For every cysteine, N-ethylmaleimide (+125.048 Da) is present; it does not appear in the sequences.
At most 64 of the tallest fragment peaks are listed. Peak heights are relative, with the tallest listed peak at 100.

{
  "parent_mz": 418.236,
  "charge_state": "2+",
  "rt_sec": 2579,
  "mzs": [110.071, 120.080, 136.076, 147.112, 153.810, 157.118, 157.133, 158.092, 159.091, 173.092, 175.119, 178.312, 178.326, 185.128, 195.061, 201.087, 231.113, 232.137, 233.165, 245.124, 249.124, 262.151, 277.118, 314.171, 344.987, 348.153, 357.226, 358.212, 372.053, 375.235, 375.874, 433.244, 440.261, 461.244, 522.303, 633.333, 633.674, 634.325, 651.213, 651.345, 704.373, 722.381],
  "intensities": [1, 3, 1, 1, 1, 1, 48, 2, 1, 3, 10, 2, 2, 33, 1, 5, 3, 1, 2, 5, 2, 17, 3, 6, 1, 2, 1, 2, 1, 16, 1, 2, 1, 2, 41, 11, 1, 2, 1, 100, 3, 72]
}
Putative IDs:
  LAEFISR (prob. 0.99)
PTMs: none | Monoisotopic mass: 834.4600 Da | Backbone bonds with an ion: 6 of 6 | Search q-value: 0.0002
Ion assignments: 120.080 (imm F) | 157.133 (a2+) | 158.092 (y1-NH3+) | 173.092 (int. AE-CO) | 175.119 (y1+) | 185.128 (b2+) | 201.087 (int. AE) | 245.124 (y2-NH3+) | 249.124 (int. EF-CO) | 262.151 (y2+) | 277.118 (int. EF) | 314.171 (b3+) | 348.153 (int. AEF) | 357.226 (y3-H2O+) | 358.212 (y3-NH3+) | 375.235 (y3+) | 433.244 (a4+) | 461.244 (b4+) | 522.303 (y4+) | 633.333 (y5-H2O+) | 651.345 (y5+) | 704.373 (y6-H2O+) | 722.381 (y6+)

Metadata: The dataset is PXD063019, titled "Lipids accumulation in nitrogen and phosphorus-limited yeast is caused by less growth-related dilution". The study's record names Yarrowia lipolytica and Rhodotorula toruloides. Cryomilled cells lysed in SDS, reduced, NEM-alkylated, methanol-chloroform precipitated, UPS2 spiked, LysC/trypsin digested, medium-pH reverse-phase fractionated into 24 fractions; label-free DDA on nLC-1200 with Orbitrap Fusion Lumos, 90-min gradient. The digesting enzyme was trypsin. Ions fragmented via HCD.